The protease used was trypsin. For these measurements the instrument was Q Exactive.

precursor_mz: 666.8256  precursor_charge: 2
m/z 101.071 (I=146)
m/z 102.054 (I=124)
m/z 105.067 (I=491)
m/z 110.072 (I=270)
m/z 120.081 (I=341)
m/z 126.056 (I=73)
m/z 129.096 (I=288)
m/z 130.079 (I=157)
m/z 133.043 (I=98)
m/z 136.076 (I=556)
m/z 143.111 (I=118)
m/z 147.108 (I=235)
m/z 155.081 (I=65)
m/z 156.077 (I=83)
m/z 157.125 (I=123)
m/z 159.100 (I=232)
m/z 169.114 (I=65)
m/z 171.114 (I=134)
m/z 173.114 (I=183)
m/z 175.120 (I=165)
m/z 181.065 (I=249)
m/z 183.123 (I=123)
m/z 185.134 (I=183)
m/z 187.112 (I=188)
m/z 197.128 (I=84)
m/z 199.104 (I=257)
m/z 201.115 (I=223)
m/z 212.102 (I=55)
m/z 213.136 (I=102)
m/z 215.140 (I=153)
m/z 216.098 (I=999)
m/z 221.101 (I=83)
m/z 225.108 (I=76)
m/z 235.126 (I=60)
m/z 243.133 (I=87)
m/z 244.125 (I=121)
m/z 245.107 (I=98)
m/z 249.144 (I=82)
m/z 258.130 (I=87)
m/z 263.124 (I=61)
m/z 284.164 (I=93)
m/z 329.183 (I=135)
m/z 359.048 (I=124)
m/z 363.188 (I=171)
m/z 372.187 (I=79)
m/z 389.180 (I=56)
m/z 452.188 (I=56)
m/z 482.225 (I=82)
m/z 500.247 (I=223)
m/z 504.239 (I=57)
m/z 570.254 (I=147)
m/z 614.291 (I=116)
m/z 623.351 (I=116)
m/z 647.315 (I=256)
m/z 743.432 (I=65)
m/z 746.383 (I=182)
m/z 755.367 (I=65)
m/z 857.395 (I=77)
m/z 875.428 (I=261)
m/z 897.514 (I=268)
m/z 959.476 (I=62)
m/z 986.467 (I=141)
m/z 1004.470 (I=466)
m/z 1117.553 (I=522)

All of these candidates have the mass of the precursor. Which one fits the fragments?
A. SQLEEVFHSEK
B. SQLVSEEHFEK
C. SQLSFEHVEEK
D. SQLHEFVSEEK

Selected: A, SQLEEVFHSEK.

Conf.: very strong
Explained peaks: 363.188 y3 +SEK, 500.247 y4 +H, 647.315 y5 +F, 746.383 y6 +V, 875.428 y7 +E, 1004.470 y8 +E, 1117.553 y9 +L, 216.098 b2 +SQ, 329.183 b3 +L, 986.467 y8-H2O, 101.071 imm. Q, 102.054 imm. E, 110.072 imm. H, 120.081 imm. F